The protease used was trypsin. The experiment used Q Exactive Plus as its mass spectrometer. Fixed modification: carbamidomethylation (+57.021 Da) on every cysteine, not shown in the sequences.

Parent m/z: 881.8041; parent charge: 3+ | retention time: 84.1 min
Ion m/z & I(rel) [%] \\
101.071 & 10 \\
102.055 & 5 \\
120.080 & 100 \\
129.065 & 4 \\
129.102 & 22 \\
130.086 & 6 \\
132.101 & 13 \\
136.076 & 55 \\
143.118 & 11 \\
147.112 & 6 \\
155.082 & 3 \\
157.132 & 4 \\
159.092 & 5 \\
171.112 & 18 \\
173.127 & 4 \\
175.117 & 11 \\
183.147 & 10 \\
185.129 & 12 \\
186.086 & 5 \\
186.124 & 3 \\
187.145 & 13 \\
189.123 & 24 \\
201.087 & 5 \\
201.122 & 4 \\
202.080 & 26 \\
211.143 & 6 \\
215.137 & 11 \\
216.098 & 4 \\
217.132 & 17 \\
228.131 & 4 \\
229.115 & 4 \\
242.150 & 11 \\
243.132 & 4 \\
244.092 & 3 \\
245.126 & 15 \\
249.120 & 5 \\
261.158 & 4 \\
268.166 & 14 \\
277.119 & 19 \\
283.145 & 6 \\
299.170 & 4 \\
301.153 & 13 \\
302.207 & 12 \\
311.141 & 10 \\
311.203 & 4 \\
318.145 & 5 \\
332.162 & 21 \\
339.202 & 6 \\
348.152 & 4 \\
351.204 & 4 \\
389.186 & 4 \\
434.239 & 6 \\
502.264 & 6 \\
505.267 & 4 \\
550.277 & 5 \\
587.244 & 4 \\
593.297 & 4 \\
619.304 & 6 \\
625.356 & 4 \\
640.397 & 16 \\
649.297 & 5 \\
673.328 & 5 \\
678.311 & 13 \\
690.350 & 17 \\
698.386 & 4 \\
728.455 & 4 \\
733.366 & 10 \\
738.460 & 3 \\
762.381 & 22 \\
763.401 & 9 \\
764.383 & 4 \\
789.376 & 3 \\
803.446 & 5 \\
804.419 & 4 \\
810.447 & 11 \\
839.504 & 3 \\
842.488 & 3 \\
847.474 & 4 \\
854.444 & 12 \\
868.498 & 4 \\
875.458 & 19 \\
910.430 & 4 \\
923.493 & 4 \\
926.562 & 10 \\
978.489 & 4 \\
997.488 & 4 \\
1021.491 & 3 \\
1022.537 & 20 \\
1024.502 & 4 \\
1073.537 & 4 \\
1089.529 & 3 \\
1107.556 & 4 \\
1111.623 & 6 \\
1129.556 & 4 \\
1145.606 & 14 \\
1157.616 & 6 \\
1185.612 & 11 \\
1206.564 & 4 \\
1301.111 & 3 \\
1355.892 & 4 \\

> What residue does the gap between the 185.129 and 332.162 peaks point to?
The peaks are 147.033 apart, matching methionine (M) with oxidation with residue mass 147.035.

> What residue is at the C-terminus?
L/I = leucine or isoleucine.

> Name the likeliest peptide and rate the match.
LAM(ox)VAM(ox)LIFYFEAGQGKTPLGALGL [high, 99%]

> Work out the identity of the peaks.
132.101 is y1; 189.123 is y2; 302.207 is y3; 640.397 is y7; 926.562 is y10; 1111.623 is y12; 185.129 is b2; 332.162 is b3; 502.264 is b5; 649.297 is b6; 762.381 is b7; 875.458 is b8; 1022.537 is b9; 1185.612 is b10; 1107.556 is b20++; 171.112 is y2-H2O; 268.166 is b3-CH4SO; 698.386 is b7-CH4SO; 157.132 is a2; 847.474 is a8; 242.150 is internal LGA; 299.170 is internal GALG; 318.145 is internal AM(ox)V; 339.202 is internal PLGA; 348.152 is internal FEA; 587.244 is internal FYFE; 101.071 is Q immonium; 102.055 is E immonium; 120.080 is F immonium; 136.076 is Y immonium

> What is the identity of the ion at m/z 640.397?
That's y7 at m/z 640.397, in other words the last 7 residues (PLGALGL), charge 1+.

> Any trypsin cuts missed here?
Yes; the enzyme missed 1, after K17.

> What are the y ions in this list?
y1, y2, y3, y7, y10 and y12.

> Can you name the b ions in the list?
b2, b3, b5, b6, b7, b8, b9, b10 and b20.